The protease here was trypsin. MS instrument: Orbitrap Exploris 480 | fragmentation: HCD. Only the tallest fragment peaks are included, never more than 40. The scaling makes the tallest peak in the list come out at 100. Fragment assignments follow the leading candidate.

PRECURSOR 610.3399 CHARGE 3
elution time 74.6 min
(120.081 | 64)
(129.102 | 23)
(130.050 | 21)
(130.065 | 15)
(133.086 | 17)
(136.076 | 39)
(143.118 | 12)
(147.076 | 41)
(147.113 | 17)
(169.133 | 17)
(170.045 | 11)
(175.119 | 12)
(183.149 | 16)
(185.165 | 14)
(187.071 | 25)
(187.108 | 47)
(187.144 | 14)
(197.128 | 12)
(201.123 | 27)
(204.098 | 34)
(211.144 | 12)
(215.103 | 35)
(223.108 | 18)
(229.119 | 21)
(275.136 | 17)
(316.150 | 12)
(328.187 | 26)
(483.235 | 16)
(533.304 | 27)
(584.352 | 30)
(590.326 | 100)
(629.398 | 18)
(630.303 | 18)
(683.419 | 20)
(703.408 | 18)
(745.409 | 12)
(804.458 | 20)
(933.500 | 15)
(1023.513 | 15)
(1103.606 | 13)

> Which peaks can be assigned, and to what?
175.119 y1
533.304 y5
590.326 y6
703.408 y7
804.458 y8
933.500 y9
1103.606 y11
215.103 b2
316.150 b3
187.108 a2

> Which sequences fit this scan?
DVTPLSLGIETLGGVTTR [99%]

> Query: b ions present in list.
b2 and b3.